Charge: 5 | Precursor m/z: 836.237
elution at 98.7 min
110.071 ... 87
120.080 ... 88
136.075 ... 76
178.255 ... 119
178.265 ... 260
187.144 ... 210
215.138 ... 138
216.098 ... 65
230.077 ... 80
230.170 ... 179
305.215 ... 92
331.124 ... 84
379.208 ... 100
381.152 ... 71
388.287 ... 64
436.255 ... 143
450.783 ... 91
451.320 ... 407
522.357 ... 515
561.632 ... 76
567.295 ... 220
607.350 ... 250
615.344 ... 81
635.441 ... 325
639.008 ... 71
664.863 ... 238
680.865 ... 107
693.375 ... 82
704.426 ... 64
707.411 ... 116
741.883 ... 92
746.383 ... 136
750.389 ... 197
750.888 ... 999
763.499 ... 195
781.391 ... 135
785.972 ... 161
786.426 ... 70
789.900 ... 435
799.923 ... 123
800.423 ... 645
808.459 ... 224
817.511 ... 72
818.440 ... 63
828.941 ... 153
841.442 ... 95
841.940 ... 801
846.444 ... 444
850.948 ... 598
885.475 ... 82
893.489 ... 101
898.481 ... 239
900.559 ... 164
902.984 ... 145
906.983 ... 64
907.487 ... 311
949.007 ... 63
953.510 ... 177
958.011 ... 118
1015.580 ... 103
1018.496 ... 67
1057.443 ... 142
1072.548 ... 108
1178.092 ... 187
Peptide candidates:
- [+304.2071]-MMVDK[+304.2071]DGDVTITNDGATILSMMDVDHQIAK[+304.2071] 99%
Elemental formula: C159[13C]21H301N39[15N]6O58S4; Monoisotopic mass: 4176.1397 Da; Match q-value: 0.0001; From protein: T-complex protein 1 subunit epsilon (Cct5, P80316); Protein positions: 60-89; Taxon: Mus musculus; Order not fixed by the main ion series: V3-D4, N13-D14, G15-A16, D23-V24
Fragment ions:
110.071	immonium H
187.144	int. TI-CO
215.138	int. TI
216.098	int. TN
230.077	int. ND
305.215	intact tag
331.124	int. TND
379.208	int. HQI
381.152	int. DHQ
436.255	b1
450.783	y5^2
451.320	y1
522.357	y2
567.295	b2
607.350	b5^2
615.344	y8^2
635.441	y3
664.863	b6^2
680.865	y9^2
693.375	b7^2
741.883	b8-H2O^2
746.383	y10^2
750.888	b8^2
763.499	y4
781.391	b4
789.900	y11^2
800.423	b9^2
841.940	b10-H2O^2
846.444	y12^2
850.948	b10^2
898.481	b11-H2O^2
900.559	y5
902.984	y13^2
907.487	b11^2
949.007	b12-H2O^2
953.510	y14^2
958.011	b12^2
1015.580	y6
1072.548	b14^2
1178.092	b17-H2O^2

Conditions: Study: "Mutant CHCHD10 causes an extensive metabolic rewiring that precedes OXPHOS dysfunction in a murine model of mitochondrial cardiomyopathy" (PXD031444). Sampled organism(s): Mus musculus. Conditions of this sample: material: heart. Enzyme used for proteolysis: trypsin. Instrument: Orbitrap Fusion Lumos (fragmentation by HCD).